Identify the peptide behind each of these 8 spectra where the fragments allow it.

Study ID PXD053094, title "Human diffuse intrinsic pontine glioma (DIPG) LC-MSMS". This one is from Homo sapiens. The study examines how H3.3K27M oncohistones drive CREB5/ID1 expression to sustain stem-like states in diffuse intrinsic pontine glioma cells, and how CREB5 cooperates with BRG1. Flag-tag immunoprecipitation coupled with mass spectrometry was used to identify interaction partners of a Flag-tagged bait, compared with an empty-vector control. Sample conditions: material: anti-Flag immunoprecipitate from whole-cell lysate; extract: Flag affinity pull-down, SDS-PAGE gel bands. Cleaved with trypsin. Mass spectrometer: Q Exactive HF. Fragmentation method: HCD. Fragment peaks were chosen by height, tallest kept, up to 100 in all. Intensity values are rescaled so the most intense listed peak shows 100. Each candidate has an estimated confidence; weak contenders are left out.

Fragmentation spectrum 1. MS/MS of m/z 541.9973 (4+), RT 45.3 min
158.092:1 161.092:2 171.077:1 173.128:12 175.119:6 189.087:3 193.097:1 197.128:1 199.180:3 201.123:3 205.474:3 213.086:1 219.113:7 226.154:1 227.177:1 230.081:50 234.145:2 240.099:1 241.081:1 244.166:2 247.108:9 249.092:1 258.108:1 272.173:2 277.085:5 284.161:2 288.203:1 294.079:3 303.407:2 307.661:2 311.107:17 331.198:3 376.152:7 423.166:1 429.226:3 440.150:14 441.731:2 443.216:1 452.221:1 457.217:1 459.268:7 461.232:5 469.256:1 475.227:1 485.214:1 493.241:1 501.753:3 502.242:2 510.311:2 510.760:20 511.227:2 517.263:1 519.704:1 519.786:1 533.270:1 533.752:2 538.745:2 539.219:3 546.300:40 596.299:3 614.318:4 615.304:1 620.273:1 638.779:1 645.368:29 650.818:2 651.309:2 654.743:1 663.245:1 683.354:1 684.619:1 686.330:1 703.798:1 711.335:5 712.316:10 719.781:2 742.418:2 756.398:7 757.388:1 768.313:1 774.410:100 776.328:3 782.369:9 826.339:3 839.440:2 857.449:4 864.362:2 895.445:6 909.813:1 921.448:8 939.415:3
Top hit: ILEQEEEEEQAGKPGEPSK with a potassium ion in place of a proton (+37.956 Da); the site is not settled
Chance of being right: 0.40
Interpreted peaks: a2 at 199.180, b2 at 227.177, y2 at 234.145, y6++ at 307.661, y3 at 331.198, y4-NH3 at 443.216, y5 at 517.263, b5-NH3 at 596.299, y6 at 614.318, y18+++ at 684.619, y13-NH3++ at 703.798, y13++ at 712.316, y7 at 742.418, y14-NH3++ at 768.313, b13++ at 776.328

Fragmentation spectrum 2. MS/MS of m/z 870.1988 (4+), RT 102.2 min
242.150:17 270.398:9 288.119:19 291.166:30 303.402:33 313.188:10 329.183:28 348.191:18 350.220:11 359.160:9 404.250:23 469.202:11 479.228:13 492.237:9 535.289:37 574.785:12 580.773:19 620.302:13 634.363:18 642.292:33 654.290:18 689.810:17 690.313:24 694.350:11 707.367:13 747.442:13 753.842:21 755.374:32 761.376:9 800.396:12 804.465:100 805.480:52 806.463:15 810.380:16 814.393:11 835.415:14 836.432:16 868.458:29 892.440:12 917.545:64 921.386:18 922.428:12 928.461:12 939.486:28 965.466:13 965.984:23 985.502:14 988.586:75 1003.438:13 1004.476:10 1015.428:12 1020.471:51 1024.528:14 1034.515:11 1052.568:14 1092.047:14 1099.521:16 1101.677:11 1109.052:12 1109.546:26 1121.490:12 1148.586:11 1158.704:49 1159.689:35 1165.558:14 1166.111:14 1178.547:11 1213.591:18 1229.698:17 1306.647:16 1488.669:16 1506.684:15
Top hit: IVHELDQGQQLSSIGVELVDNELAILYMNSK + a sodium ion in place of a proton (+21.982 Da) (site open)
Chance of being right: 0.90
Interpreted peaks: QLS internal at 329.183, y3 at 348.191, b3 at 350.220, y4 at 479.228, b10++ at 574.785, y5 at 642.292, b6 at 707.367, y6 at 755.374, b7 at 835.415, y7 at 868.458, b8 at 892.440, b17++ at 928.461, y8 at 939.486, y17++ at 965.466, y9 at 1052.568, b20++ at 1092.047, y20++ at 1109.052, y20++ 13C at 1109.546, b10 at 1148.586, b22++ at 1213.591

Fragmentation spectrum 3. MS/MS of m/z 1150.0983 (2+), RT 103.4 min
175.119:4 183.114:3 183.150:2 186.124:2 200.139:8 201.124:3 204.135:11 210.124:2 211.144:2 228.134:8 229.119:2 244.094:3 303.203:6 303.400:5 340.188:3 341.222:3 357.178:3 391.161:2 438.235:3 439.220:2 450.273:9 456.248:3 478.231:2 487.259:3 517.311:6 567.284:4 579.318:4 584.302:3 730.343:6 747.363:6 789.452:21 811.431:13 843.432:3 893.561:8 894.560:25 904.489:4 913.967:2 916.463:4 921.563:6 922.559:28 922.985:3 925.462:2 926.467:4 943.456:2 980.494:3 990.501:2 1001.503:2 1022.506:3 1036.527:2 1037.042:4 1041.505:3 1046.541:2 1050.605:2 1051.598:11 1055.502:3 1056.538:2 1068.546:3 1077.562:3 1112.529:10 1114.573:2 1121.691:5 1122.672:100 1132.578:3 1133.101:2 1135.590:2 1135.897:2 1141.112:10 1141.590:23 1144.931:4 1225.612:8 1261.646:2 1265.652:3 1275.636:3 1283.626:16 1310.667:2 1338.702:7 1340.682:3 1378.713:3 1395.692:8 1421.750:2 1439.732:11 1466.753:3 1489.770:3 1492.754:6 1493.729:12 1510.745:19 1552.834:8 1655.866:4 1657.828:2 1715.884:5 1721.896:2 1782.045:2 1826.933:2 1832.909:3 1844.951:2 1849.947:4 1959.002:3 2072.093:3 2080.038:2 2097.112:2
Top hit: QVLDQYLTLLADDPLEFVGK and a sodium ion in place of a proton (+21.982 Da), position not fixed by the fragments
Chance of being right: 0.90
Interpreted peaks: PL-CO internal at 183.150, y2-H2O at 186.124, a2 at 200.139, LD-CO internal at 201.124, y2 at 204.135, b2-H2O at 210.124, PL internal at 211.144, b2 at 228.134, LD internal at 229.119, DQ internal at 244.094, y3 at 303.203, PLE internal at 340.188, b3 at 341.222, LDQ internal at 357.178, b4-H2O at 438.235, b4-NH3 at 439.220, y4 at 450.273, b4 at 456.248, PLEF internal at 487.259, b5-NH3 at 567.284, y5 at 579.318, b5 at 584.302, b6-NH3 at 730.343, b6 at 747.363, y7 at 789.452, b7-NH3 at 843.432, y8 at 904.489, y16-NH3++ at 913.967, y18++ at 1036.527, y9 at 1041.505, y19-NH3++ at 1077.562, y10 at 1112.529, prec-H2O++ at 1141.112, prec-NH3++ at 1141.590, y11 at 1225.612, y12 at 1338.702, b12-NH3 at 1378.713, b12 at 1395.692, y13-H2O at 1421.750, y13 at 1439.732, b13-H2O at 1492.754, b13-NH3 at 1493.729, b13 at 1510.745, y14 at 1552.834, y15 at 1715.884, y16-NH3 at 1826.933, b16-NH3 at 1832.909, b16 at 1849.947, y17 at 1959.002, y18 at 2072.093

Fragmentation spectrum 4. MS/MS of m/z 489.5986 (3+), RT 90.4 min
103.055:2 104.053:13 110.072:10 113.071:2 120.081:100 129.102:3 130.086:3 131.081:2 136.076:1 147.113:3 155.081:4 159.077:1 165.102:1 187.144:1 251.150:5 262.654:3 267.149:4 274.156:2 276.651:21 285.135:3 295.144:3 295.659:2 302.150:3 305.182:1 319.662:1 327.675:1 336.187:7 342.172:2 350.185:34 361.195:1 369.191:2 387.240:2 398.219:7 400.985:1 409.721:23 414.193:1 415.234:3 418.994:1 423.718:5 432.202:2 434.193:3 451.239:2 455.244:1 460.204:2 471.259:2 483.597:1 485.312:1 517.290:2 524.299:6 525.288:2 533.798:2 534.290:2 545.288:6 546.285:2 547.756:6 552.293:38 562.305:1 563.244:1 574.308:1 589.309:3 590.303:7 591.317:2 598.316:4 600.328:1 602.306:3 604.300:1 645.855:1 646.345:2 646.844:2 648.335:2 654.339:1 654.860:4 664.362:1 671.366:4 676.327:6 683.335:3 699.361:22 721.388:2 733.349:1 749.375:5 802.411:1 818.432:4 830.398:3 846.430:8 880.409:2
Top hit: not identified

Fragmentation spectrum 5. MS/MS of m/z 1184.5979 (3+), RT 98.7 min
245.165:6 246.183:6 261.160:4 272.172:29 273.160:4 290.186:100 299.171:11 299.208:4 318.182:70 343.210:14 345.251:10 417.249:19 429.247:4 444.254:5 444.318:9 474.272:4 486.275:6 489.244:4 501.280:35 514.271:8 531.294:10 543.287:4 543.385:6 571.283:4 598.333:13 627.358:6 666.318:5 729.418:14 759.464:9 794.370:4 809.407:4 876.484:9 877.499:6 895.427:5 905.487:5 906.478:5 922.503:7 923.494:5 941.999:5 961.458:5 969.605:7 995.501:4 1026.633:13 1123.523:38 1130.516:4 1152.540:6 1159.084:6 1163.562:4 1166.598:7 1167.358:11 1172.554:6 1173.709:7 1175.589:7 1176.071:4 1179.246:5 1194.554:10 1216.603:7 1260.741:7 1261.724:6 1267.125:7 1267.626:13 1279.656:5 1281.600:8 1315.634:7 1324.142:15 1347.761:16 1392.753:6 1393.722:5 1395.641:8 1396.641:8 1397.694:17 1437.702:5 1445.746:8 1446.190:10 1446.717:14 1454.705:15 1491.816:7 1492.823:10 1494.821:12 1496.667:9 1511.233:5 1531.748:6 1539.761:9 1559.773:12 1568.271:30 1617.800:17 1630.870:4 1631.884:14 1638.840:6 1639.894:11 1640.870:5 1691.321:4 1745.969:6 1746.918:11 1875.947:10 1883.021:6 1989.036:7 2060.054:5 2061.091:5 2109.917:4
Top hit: [Carbamidomethyl]-LFVGGLNFNTDEQALEDHFSSFGPISEVVVVK
Chance of being right: 0.80
Interpreted peaks: y2 at 246.183, a2 at 290.186, b2 at 318.182, y3 at 345.251, b3 at 417.249, y4 at 444.318, b4 at 474.272, LNFN internal at 489.244, b5 at 531.294, y5 at 543.385, y7 at 759.464, a8 at 877.499, b8 at 905.487, y9 at 969.605, y10 at 1026.633, y21++ at 1159.084, y22++ at 1216.603, y12 at 1260.741, y23++ at 1267.125, y23++ 13C at 1267.626, y24-NH3++ at 1315.634, y24++ at 1324.142, y13 at 1347.761, y25++ at 1397.694, y26-NH3++ at 1446.190, y26++ at 1454.705, y14 at 1494.821, b27-NH3++ at 1496.667, y27++ at 1511.233, y28++ at 1539.761, y29-NH3++ at 1559.773, y29++ at 1568.271, y30++ at 1617.800, y15 at 1631.884, y31++ at 1691.321, y16 at 1746.918, y17 at 1875.947, y18 at 1989.036, y19 at 2060.054

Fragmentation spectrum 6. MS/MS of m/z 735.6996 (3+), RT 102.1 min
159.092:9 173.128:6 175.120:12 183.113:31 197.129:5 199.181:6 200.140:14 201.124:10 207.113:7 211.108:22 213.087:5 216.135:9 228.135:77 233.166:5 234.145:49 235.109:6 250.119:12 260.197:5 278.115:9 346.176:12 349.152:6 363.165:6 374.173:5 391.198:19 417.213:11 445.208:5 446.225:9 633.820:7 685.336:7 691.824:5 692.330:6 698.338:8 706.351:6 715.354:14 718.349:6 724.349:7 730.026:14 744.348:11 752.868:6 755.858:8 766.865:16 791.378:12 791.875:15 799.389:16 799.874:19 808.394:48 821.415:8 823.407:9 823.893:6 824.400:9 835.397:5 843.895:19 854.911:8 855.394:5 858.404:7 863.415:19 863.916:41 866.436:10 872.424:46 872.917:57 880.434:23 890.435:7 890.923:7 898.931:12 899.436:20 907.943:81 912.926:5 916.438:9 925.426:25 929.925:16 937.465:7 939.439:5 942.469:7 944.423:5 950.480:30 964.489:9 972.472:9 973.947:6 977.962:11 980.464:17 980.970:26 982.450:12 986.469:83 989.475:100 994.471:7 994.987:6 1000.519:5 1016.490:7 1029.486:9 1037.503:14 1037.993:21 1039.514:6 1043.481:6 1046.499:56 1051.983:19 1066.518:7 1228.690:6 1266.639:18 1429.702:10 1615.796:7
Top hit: LNYAQWYPIVVFLNPDSK + a potassium ion in place of a proton (+37.956 Da) (site open)
Chance of being right: 0.40
Interpreted peaks: W immonium at 159.092, a2 at 200.140, YA-CO internal at 207.113, b2-NH3 at 211.108, y2-H2O at 216.135, b2 at 228.135, y2 at 234.145, YA internal at 235.109, NY-CO internal at 250.119, NY internal at 278.115, NYA internal at 349.152, YAQ internal at 363.165, b3-NH3 at 374.173, b3 at 391.198, b4-NH3 at 445.208, y11++ at 633.820, y12-H2O++ at 706.351, y12++ at 715.354, prec-NH3+++ at 730.026, y13-H2O++ at 799.389, y13-NH3++ at 799.874, y13++ at 808.394, y14-H2O++ at 863.415, y14-NH3++ at 863.916, y14++ at 872.424, y15-H2O++ at 898.931, y15-NH3++ at 899.436, y15++ at 907.943, b7 at 939.439, y16-H2O++ at 980.464, y16-NH3++ at 980.970, y16++ at 989.475, y17-H2O++ at 1037.503, y17-NH3++ at 1037.993, y17++ at 1046.499, y11 at 1266.639, y12 at 1429.702, y13 at 1615.796

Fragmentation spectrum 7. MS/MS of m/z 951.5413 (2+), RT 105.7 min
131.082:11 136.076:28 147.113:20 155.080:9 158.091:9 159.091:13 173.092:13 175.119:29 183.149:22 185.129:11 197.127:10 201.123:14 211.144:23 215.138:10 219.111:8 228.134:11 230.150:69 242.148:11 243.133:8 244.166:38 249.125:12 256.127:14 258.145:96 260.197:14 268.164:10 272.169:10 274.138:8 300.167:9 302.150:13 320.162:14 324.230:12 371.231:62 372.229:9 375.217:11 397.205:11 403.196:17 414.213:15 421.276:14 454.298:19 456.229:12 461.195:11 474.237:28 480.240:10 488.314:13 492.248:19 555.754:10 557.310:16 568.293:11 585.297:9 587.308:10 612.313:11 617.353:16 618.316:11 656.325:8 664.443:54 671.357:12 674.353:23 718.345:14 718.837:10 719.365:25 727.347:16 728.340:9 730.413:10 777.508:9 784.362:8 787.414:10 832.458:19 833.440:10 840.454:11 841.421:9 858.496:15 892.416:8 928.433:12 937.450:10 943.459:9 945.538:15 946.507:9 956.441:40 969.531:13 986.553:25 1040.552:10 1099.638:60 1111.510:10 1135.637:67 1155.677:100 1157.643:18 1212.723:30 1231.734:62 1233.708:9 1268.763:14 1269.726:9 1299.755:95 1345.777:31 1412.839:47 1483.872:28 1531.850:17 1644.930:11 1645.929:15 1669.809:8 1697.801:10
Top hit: [Carbamidomethyl]-TVLWNPEDLIPLPIPK
Chance of being right: 0.70
Interpreted peaks: a1 at 131.082, y1 at 147.113, W immonium at 159.091, a2 at 230.150, y2 at 244.166, b2 at 258.145, LIP internal at 324.230, b3 at 371.231, LWN internal at 414.213, y4 at 454.298, b4 at 557.310, y6 at 664.443, b5 at 671.357, y11 at 1231.734, y12 at 1345.777, y13 at 1531.850, y14 at 1644.930, y14 13C at 1645.929

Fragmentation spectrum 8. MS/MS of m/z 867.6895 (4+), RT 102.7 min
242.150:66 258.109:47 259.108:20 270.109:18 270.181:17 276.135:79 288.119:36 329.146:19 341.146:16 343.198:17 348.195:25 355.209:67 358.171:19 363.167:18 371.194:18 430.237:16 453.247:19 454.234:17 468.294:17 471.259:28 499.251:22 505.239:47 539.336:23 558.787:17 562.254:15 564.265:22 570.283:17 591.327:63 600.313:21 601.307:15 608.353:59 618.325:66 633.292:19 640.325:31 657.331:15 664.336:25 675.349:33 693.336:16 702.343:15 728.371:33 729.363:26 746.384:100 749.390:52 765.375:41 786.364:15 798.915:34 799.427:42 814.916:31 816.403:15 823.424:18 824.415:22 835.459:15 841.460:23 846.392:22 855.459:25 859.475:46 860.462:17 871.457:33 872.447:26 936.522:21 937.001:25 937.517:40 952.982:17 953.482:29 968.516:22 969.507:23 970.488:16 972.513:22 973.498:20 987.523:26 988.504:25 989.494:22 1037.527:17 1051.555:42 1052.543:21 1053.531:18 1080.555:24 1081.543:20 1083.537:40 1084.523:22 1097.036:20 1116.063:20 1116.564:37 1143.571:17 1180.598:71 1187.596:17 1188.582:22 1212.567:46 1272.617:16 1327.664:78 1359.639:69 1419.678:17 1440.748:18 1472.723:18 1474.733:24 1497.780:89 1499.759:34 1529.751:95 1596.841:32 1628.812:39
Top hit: no confident match